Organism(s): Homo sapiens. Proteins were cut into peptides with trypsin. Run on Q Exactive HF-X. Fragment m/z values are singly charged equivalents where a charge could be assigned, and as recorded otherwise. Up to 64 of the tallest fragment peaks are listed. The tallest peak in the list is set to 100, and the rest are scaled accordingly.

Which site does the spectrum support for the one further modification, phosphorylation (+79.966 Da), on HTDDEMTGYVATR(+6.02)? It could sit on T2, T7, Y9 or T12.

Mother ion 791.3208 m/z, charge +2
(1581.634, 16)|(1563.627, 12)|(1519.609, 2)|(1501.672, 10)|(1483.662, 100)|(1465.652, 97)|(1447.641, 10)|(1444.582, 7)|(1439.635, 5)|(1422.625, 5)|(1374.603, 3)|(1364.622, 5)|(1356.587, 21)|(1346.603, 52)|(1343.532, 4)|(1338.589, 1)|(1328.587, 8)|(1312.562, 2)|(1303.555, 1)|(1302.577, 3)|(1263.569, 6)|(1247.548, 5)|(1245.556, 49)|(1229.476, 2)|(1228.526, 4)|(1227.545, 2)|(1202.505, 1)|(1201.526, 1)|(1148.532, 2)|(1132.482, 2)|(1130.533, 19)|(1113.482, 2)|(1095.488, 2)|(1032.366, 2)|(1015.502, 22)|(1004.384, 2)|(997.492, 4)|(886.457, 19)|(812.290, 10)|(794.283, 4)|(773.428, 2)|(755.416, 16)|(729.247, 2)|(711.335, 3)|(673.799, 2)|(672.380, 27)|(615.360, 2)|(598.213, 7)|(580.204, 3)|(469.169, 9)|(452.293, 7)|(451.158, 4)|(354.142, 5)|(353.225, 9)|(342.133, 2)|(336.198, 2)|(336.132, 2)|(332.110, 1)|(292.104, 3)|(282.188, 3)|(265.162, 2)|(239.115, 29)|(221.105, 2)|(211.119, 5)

Modification at T7 explains y5 at 615.360 and y6 at 672.380; modification at Y9 does not. The observation of b2 at 239.115, b4 at 469.169 and b5 at 598.213 is consistent with T7 and inconsistent with T2. T7 accounts for y3 at 353.225, y4 at 452.293 and y6 at 672.380, which T12 cannot do. The site turns out to be T7: HTDDEMT(+79.97)GYVATR(+6.02).

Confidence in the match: 99%
Identified fragments:
ion	m/z
a2	211.119
b2-H2O	221.105
b2	239.115
y2-NH3	265.162
y2	282.188
int(TDD)	332.110
b3-H2O	336.132
y3-NH3	336.198
y3	353.225
b3	354.142
b4-H2O	451.158
y4	452.293
b4	469.169
b5-H2O	580.204
b5	598.213
y5	615.360
y6	672.380
y12-H3PO4++	673.799
b6	729.247
y7-H3PO4	755.416
b7-H3PO4	812.290
y8-H3PO4	886.457
y9-H3PO4	1015.502
y9	1113.482
y10-H3PO4	1130.533
y11-H3PO4	1245.556
y11	1343.532
y12-H3PO4	1346.603
y12	1444.582
precursor	1581.634